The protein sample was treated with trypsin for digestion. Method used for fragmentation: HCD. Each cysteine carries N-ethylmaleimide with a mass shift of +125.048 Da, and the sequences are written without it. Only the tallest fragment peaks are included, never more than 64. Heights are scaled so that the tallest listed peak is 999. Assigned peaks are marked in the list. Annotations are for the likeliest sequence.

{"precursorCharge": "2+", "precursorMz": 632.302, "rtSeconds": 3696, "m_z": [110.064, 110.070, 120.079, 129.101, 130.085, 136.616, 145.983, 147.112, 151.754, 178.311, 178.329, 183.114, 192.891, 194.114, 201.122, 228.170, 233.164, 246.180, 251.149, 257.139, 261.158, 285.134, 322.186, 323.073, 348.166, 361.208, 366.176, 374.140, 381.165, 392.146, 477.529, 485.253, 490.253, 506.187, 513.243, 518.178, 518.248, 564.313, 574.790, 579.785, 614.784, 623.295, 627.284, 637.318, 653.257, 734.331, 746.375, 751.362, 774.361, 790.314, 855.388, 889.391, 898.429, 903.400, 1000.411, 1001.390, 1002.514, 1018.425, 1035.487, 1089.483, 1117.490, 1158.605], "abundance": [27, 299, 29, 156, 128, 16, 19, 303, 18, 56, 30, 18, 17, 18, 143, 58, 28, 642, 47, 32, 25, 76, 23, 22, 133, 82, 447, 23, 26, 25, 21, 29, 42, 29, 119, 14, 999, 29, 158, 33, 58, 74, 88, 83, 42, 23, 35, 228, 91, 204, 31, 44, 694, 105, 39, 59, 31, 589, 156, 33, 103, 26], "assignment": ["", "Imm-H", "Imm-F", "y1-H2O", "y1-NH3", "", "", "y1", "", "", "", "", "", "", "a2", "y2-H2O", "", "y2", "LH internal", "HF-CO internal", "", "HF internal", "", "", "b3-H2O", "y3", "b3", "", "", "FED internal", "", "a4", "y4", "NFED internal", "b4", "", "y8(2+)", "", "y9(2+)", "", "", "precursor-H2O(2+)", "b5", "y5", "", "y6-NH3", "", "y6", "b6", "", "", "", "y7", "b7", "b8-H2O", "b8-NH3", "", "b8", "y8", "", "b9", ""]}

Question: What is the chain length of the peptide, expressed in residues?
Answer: A total of 10 residues.

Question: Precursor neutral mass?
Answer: It is 1262.589 Da, since (m/z − 1.00728) × 2 gives that value.

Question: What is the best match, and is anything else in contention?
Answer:
- DLHFNFEDVK - very high, 99%

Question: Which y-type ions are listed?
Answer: y1, y2, y3, y4, y5, y6, y7, y8 and y9.

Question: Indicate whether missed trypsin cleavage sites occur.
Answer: Missed cleavages: none.